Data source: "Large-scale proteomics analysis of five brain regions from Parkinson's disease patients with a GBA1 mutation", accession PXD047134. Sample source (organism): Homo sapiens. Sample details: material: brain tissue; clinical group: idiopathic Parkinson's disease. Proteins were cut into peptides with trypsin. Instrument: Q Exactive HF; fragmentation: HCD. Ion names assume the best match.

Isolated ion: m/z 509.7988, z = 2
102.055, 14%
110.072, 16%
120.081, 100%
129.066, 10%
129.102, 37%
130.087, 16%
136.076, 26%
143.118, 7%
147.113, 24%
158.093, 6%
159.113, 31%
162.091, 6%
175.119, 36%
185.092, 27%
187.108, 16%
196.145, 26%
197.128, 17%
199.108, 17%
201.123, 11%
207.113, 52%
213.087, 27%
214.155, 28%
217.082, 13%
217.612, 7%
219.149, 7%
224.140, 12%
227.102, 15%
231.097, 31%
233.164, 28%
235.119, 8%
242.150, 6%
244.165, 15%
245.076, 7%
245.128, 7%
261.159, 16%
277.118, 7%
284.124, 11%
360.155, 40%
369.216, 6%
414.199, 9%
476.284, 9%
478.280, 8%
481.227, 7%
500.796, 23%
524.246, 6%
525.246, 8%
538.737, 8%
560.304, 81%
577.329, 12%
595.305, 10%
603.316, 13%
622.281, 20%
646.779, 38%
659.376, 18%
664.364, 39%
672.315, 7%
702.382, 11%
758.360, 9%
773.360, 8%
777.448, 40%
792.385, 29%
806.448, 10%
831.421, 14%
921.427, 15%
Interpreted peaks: y1 at 175.119; y4 at 476.284; y5 at 577.329; y6 at 664.364; y7 at 777.448; b2 at 242.150; y1-NH3 at 158.093; y5-NH3 at 560.304; b2-H2O at 224.140; a2 at 214.155; precursor-H2O^2 at 500.796
Peptide: QILSTTTVR
How sure: 0.99
Mods: none; Formula: C43H79N13O15; Monoisotopic mass: 1017.5819 Da; Precursor error: +1.2 ppm; Intensity explained: 24%; Backbone bonds with an ion: 5 of 8; Protein match: Vesicular glutamate transporter 2 (SLC17A6, Q9P2U8); Location: 377-385; Organism: Homo sapiens